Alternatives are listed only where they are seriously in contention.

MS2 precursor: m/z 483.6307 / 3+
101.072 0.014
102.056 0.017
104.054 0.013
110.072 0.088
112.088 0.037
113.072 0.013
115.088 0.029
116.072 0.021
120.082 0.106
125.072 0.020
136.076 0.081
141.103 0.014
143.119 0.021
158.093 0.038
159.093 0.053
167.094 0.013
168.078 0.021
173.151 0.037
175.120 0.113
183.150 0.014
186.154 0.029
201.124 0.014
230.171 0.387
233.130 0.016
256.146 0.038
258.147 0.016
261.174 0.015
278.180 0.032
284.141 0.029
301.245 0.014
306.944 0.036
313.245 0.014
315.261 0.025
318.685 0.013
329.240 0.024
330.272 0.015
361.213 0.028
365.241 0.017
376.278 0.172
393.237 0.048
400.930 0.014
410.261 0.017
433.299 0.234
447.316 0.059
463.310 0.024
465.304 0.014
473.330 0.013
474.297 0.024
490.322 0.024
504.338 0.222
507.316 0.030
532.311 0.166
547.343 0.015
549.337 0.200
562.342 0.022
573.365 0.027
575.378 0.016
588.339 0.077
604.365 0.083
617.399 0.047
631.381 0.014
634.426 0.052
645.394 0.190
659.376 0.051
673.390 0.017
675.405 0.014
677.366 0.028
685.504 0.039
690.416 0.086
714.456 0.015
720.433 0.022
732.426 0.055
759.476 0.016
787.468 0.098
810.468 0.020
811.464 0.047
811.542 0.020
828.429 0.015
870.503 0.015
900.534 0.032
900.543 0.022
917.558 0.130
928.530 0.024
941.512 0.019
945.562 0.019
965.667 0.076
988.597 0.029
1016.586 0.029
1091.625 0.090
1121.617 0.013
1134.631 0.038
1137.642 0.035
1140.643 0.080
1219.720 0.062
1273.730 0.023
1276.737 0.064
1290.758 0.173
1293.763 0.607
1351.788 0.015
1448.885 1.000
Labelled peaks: y1 +K[TMT6plex] (376.28), y2 +G (433.30), y3 +A (504.34), y4 +W (690.42), y5 +P (787.47), b1 +[TMT6plex]-Y (393.24), b2 +R (549.34), b4 +LP (759.48), b5 +W (945.56), b6 +A (1016.59), y4-NH3 (673.39), b2-NH3 (532.31), b3-NH3 (645.39), b5-NH3 (928.53), a1 (365.24), a3 (634.43), a5 (917.56), a6 (988.60), prec (1448.89), imm(R-NH3) (112.09), imm(Y) (136.08), imm(W) (159.09), whole tag (230.17)
Peptide candidates:
1) [TMT6plex]-YRLPWAGK[TMT6plex] (99%)
Mods: a TMT 6/10/11-plex tag on the N-terminus and a TMT 6/10/11-plex tag on K8; Monoisotopic mass: 1447.8705 Da; Explained intensity: 51%; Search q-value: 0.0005; Protein match: Succinate dehydrogenase cytochrome b556 subunit (sdhC, Q0K8F7); Location: 23-30; Taxon: Cupriavidus necator; Measured neutral mass: 1447.870 Da

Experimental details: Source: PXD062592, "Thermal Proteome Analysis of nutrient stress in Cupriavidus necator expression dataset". The sample is from Cupriavidus necator H16. Digestion enzyme: trypsin. The instrument used was Q Exactive. Where isotope peaks gave a fragment's charge, it was converted to its singly charged m/z.